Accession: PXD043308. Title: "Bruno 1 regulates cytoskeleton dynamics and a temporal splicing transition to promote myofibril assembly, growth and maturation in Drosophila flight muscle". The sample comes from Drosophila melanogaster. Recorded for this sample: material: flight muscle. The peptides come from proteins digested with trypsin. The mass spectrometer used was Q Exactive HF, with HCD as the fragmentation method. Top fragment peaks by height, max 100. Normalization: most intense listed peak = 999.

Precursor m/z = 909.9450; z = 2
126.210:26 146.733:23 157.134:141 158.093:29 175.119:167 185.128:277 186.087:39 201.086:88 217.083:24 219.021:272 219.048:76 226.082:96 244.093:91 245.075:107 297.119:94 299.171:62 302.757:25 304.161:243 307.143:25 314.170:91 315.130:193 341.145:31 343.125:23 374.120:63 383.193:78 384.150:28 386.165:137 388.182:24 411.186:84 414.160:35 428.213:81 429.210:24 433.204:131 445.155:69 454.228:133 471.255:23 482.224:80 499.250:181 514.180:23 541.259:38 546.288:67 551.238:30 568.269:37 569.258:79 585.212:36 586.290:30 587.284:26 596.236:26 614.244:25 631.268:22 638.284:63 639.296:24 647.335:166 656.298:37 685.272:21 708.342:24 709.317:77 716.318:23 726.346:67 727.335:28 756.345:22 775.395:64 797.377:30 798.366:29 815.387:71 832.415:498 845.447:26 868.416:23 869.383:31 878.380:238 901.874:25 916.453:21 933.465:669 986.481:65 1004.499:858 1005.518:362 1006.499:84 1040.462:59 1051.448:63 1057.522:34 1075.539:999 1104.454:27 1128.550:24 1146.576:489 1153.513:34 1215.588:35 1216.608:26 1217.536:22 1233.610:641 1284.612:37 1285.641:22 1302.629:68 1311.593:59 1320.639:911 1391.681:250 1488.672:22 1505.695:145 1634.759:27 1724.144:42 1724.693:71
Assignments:
157.134,a2
158.093,y1-NH3
175.119,y1
185.128,b2
186.087,internal-NA
201.086,internal-AE
226.082,internal-EN-H2O
244.093,internal-EN
297.119,internal-AEN-H2O
304.161,y2
314.170,b3
315.130,internal-AEN
386.165,internal-AENA
388.182,internal-TGQT
411.186,b4-NH3
428.213,b4
433.204,y3
471.255,a5
482.224,b5-NH3
499.250,b5
546.288,y4
568.269,b6-H2O
569.258,b6-NH3
647.335,y5
726.346,b8-H2O
775.395,y6
797.377,b9-H2O
798.366,b9-NH3
815.387,b9
832.415,y7
868.416,b10-H2O
933.465,y8
986.481,y9-H2O
1004.499,y9
1057.522,y10-H2O
1075.539,y10
1146.576,y11
1215.588,y12-H2O
1233.610,y12
1302.629,y13-H2O
1320.639,y13
1391.681,y14
1634.759,y16
Assignment: LAENASSAAATGQTLEER
How sure: 0.99
Modifications: none; Calculated mass: 1817.8755 Da; Precursor error: -0.0 ppm; Bonds covered: 16 of 17; Protein match: LD40224p (Grx3, Q9VJZ6); Position in protein: 104-121; Neutral mass: 1817.875 Da; Order not shown by the fragments: L1-A2